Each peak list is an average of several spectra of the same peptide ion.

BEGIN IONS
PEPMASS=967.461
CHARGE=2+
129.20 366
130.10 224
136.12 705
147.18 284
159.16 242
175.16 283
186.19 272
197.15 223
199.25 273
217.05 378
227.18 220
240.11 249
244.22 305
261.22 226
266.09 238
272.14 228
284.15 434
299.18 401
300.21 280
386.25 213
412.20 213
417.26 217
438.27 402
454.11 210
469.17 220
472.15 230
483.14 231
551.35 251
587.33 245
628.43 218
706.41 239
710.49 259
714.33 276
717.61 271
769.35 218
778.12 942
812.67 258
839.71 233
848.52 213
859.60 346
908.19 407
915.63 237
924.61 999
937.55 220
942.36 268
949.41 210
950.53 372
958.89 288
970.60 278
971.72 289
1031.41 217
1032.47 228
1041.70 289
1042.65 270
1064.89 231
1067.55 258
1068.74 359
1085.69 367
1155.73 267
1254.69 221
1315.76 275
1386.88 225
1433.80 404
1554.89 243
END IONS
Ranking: {"TDYPAAC[+57.0215]NAMETLLVHK": 0.99}
Modified residues: carbamidomethylation on C7
Monoisotopic mass: 1932.9074 Da
Matched intensity: 34%
Cleavages seen: 11 of 16
Stretches of unproven order: T1-D2, P4-A5, T12-V15
Peaks accounted for: 129.20 (y(1)-H2O+), 136.12 (imm. Y), 147.18 (y(1)+), 199.25 (b(2)-H2O+), 217.05 (b(2)+), 266.09 (y(2)-H2O+), 284.15 (y(2)+), 710.49 (y(6)+), 778.12 (y(14)++), 839.71 (y(7)+), 859.60 (y(15)++), 908.19 (y(16)-H2O++), 970.60 (y(8)+), 1041.70 (y(9)+), 1155.73 (y(10)+), 1315.76 (y(11)+), 1386.88 (y(12)+), 1554.89 (y(14)+)

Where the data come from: Derived from Zea mays. Fragmentation was done with HCD. MS2 resolution: low (0.5 m/z tolerance).